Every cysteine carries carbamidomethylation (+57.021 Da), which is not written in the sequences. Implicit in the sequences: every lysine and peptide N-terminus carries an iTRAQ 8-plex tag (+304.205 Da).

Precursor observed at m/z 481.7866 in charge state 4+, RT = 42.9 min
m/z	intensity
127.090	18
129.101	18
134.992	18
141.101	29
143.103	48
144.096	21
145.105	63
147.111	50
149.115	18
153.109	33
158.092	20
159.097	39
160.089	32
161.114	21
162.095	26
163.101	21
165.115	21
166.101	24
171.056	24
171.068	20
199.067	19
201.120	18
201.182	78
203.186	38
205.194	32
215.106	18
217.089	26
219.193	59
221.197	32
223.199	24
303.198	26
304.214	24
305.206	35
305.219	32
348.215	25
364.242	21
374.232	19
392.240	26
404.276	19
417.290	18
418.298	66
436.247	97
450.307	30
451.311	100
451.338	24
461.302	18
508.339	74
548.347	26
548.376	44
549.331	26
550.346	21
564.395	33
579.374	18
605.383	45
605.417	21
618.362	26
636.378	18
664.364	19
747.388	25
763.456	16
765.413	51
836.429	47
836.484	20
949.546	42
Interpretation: MLSEALLVSAPGK (very high)
Mods: only the fixed ones
Molecular formula: C72[13C]14H150N20[15N]2O24S
Theoretical neutral mass: 1923.1324 Da
Precursor mass error: -7.9 ppm
Backbone bonds with an ion: 10 of 12
Protein match: Mevalonate kinase (Mvk, Q9R008)
Precursor neutral mass: 1923.117 Da
Residues the ladder does not order: L7-V8, S9-A10
Explained peaks: 303.198 y3++, 436.247 b1, 451.311 y1, 508.339 y2, 549.331 b2, 605.383 y3, 618.362 b3-H2O, 636.378 b3, 747.388 b4-H2O, 763.456 y5, 765.413 b4, 836.429 b5, 949.546 b6

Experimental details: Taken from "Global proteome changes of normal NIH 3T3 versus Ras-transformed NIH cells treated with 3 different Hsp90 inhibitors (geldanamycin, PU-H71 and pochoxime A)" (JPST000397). Taxonomy: Mus musculus. An isogenic pair of normal and Ras-transformed NIH-3T3 mouse fibroblasts was used to test how three chemically different Hsp90 inhibitors (geldanamycin, PU-H71, pochoxime A) change the proteome, and whether transformed cells are more sensitive. Cells were treated at IC25 doses or with DMSO for 24 h, and the eight conditions were multiplexed with iTRAQ 8-plex in three biological experiments, each fractionated before LC-MS/MS. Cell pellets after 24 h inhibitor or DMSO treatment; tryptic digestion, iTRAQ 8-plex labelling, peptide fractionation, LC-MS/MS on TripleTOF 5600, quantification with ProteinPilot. Conditions of this sample: material: cultured fibroblast cells; time: 24 h treatment; medium: DMEM with 10% fetal bovine serum; mixed in run: normal NIH-3T3 and Ras-transformed NIH-3T3 cells treated with vehicle (DMSO), geldanamycin, PU-H71 or pochoxime A. Digested with trypsin. Mass spectrometer used: TripleTOF 5600.